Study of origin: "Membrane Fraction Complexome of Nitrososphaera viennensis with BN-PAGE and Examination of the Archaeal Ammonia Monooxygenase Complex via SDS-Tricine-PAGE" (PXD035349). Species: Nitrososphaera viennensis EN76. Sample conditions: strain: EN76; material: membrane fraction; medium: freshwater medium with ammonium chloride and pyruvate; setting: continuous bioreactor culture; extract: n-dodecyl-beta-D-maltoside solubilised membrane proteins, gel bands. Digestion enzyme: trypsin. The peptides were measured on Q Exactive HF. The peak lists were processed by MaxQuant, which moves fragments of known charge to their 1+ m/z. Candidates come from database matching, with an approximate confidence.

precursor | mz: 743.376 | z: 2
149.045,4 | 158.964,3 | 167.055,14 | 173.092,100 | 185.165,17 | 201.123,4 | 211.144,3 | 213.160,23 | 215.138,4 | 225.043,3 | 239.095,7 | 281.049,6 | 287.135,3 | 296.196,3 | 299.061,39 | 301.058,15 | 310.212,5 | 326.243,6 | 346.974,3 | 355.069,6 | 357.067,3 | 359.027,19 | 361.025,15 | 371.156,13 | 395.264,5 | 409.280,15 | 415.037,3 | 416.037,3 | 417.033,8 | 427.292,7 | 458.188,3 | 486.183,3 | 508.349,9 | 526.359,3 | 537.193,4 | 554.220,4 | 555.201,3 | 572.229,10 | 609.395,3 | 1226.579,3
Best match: VILTVTDPSADSNPG (good, 90%)
Modifications: none | Chemical formula: C63H104N16O25 | Monoisotopic mass: 1484.7359 Da | Bond coverage: 6 of 14 | Protein's organism: Nitrososphaera viennensis | Termini: one end was not made by the enzyme | Order not shown by the fragments: V1-I2, T6-S12, P14-G15
Annotation: 173.092 -> y2, 287.135 -> y3, 213.160 -> b2, 326.243 -> b3, 427.292 -> b4, 526.359 -> b5, 409.280 -> b4-H2O, 508.349 -> b5-H2O, 609.395 -> b6-H2O, 185.165 -> a2, 201.123 -> internal TV, 215.138 -> internal LT, 371.156 -> internal DPSA, 458.188 -> internal PSADS, 572.229 -> internal PSADSN